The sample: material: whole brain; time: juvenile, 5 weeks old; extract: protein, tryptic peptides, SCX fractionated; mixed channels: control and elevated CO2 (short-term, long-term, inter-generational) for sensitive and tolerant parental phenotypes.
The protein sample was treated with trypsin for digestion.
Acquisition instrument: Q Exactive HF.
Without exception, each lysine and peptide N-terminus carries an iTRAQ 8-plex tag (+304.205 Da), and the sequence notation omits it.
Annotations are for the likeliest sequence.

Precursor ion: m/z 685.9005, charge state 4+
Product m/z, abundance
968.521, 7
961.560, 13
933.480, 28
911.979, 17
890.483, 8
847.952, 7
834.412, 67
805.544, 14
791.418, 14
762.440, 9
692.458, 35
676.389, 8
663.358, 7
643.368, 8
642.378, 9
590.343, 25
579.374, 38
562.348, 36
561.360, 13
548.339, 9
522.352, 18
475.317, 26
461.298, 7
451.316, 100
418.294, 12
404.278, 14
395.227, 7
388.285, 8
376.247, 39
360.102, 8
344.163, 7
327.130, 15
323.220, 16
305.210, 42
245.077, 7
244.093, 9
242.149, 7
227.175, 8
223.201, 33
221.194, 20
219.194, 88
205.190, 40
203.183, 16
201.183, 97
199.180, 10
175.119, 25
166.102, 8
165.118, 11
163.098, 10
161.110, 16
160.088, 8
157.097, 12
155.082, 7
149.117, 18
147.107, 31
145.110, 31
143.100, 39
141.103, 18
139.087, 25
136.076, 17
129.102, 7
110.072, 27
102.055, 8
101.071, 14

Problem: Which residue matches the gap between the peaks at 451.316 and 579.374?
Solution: The match is glutamine (Q): gap 128.058, residue mass 128.059.

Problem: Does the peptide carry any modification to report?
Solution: No, there is none to report.

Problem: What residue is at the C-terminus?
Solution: It is lysine (K).

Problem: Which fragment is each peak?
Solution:
mz,ion
451.32,y1
834.41,b5
305.21,cleaved tag
376.25,b1
579.37,y2
562.35,a3
692.46,y3
933.48,b6
475.32,b2
590.34,b3
911.98,b11++
805.54,y4
101.07,imm Q
791.42,internal DKDQ
561.36,y2-H2O
360.10,internal DED
102.06,imm E
676.39,internal KDQ
663.36,internal DKD
847.95,b10++
968.52,b12++

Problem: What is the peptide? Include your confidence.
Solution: AVDEDVVDKDQILLQK
Confidence in the match: almost certain